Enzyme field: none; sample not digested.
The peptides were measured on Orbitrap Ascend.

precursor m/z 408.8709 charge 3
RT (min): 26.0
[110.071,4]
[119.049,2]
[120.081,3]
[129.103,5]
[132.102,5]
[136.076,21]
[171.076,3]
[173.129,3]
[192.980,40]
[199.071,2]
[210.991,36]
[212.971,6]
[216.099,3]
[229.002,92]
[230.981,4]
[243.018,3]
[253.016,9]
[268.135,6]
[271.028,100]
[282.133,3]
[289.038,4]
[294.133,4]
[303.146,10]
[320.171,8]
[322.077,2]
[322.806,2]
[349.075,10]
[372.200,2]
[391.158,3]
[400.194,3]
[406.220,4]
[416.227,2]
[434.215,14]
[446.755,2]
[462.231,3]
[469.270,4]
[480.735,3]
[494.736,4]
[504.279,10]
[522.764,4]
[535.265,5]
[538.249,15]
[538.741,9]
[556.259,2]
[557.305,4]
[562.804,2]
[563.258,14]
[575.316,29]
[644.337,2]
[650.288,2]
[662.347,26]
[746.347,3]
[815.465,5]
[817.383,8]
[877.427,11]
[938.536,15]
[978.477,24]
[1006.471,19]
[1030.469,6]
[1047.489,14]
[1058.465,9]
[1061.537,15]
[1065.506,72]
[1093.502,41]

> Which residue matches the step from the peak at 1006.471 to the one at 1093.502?
Taking the difference yields 87.031, in agreement with serine (S), residue mass 87.032.

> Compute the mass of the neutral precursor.
M = (m/z − 1.00728) × 3 = 1223.591 Da.

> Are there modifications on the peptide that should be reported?
No, there is none to report.

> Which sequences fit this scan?
YRNESARESL
Reliability: firm, 99%

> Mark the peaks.
132.10 y_1; 136.08 imm. Y; 282.13 b_4 2+; 303.15 b_2-NH3; 320.17 b_2; 400.19 RNE internal; 406.22 a_3; 434.22 b_3; 494.74 b_8-H2O 2+; 504.28 y_4; 535.27 a_4; 538.25 b_9-H2O 2+; 538.74 b_9-NH3 2+; 557.31 y_5-H2O; 563.26 b_4; 575.32 y_5; 644.34 y_6-H2O; 650.29 b_5; 662.35 y_6; 877.43 b_7; 978.48 a_8; 1006.47 b_8; 1061.54 y_9; 1065.51 a_9; 1093.50 b_9

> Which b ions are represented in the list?
b2, b3, b4, b5, b7, b8 and b9.